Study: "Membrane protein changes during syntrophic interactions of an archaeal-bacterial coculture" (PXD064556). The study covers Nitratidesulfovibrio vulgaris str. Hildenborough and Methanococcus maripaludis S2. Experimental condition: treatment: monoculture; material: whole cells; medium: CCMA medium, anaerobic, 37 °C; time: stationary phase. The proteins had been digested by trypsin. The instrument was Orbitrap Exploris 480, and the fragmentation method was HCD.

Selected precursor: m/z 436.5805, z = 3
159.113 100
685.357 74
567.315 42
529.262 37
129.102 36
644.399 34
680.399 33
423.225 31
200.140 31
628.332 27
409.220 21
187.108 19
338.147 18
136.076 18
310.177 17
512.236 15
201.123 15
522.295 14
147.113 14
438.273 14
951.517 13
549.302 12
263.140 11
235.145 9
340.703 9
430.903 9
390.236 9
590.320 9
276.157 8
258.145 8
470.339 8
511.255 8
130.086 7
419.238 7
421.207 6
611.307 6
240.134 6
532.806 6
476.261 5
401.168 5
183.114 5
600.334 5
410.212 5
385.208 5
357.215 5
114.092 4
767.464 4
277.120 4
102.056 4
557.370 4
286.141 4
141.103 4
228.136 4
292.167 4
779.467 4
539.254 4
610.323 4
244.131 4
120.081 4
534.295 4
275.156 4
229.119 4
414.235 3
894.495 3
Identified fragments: imm E at 102.056, y1-H2O at 129.102, y1-NH3 at 130.086, imm Y at 136.076, y1 at 147.113, b2 at 244.131, y4-H2O++ at 275.156, internal-DLG at 286.141, y2-H2O at 292.167, y2 at 310.177, y5++ at 340.703, b3 at 357.215, internal-LGDV at 385.208, y6++ at 390.236, internal-DLGD at 401.168, b4 at 414.235, internal-EKY at 421.207, precursor-NH3+++ at 430.903, y3 at 438.273, y8++ at 476.261, b5-H2O at 511.255, b5-NH3 at 512.236, b5 at 529.262, y9++ at 532.806, internal-LEKY at 534.295, y4-H2O at 549.302, y4 at 567.315, y10++ at 590.320, a6 at 600.334, b6-H2O at 610.323, b6-NH3 at 611.307, b6 at 628.332, y5 at 680.399, y6 at 779.467, y7 at 894.495, y8 at 951.517
Sequences that fit: {"KDLGDVLEKYK": "confident, 99%"}
Molecular formula: C59H98N14O19
Matched intensity: 47%
Protein: Phosphoribosylaminoimidazole-succinocarboxamide synthase (purC, Q6LZT3)
Position in protein: 226-236